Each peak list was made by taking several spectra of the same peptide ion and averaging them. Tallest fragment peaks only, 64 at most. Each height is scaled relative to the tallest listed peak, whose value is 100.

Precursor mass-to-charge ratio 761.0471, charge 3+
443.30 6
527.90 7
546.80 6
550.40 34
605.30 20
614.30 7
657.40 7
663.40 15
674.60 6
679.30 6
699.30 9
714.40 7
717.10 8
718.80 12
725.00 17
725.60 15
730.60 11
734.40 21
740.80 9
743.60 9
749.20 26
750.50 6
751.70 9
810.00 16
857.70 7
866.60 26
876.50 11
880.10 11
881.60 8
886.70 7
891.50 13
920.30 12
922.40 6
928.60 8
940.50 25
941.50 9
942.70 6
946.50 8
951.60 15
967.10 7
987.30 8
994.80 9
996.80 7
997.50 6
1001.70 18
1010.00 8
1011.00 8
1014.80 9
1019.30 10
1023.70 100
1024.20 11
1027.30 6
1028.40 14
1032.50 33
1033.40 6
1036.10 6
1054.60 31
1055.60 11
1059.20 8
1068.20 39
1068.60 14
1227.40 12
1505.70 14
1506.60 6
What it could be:
1) LLDTPEDGVSTVYDLLC[+57.0215]TAAK, probability 99%
Modified residues: carbamidomethylation on C17
Monoisotopic mass: 2280.1195 Da
Share of listed intensity explained: 54%
Bond coverage: 11 of 20
Order taken from the database: D3-T4, P5-V9, S10-V12, T18-A19
Identified fragments: 443.30 = b4; 527.90 = y9++; 550.40 = y5; 605.30 = b12-H2O++; 614.30 = b12++; 663.40 = y6; 810.00 = b15++; 857.70 = b16-H2O++; 866.60 = b16++; 891.50 = y8; 920.30 = y17++; 922.40 = b9-H2O; 940.50 = b9; 941.50 = b9 iso1; 946.50 = b17++; 1023.70 = b19-H2O++; 1028.40 = y19++; 1032.50 = b19++; 1054.60 = y9; 1055.60 = y9 iso1; 1059.20 = b20-H2O++; 1068.20 = b20++; 1505.70 = b14; 1506.60 = b14 iso1

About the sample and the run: Taxon: Schizosaccharomyces pombe. Peptides were fragmented with CID. Fragments were measured at unit resolution, so match them within 0.5 m/z.